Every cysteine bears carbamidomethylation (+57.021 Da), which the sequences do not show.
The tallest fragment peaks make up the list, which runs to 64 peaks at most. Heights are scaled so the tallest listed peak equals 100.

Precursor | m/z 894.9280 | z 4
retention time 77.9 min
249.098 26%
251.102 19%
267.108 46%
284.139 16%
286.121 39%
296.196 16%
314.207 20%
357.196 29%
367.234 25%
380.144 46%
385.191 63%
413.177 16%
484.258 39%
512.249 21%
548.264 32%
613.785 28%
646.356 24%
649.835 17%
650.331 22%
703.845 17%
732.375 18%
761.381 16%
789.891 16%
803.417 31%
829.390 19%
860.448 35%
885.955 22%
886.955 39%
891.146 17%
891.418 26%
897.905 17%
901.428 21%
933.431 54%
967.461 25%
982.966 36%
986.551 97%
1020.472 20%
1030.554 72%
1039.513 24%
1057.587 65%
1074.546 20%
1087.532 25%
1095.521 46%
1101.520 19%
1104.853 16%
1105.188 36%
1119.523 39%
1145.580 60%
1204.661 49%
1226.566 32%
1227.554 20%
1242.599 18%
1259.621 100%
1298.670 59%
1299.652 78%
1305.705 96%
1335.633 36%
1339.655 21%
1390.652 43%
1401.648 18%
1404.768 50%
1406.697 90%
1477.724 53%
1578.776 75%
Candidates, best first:
  DVM[Oxidation]QNHLLQMLCLVAM[Oxidation]EKPATTGSDDVRDEK (confidence 90%)
Modifications: oxidation on M3 and oxidation on M16
Calculated monoisotopic mass: 3575.6728 Da
Protein's organism: Mus musculus
Residues whose order the peaks leave open: D1-L8, M16-K18, P19-T22, G23-D25, V27-K31
Interpreted peaks:
- b9++, 548.264
- b10++, 613.785
- y5, 646.356
- y6, 761.381
- y16++, 897.905
- y17-CH4SO++, 901.428
- y17++, 933.431
- b8, 967.461
- y18++, 982.966
- y9, 1020.472
- y19++, 1039.513
- y20-CH4SO++, 1087.532
- b9, 1095.521
- y20++, 1119.523
- b10, 1226.566
- b11, 1339.655
- y13, 1390.652

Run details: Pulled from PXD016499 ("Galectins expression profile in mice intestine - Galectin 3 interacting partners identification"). Sample organism: Mus musculus. Conditions of this sample: strain: C57BL/6; material: jejunum enterocytes. The protein sample was treated with trypsin for digestion. Fragmentation mode: HCD.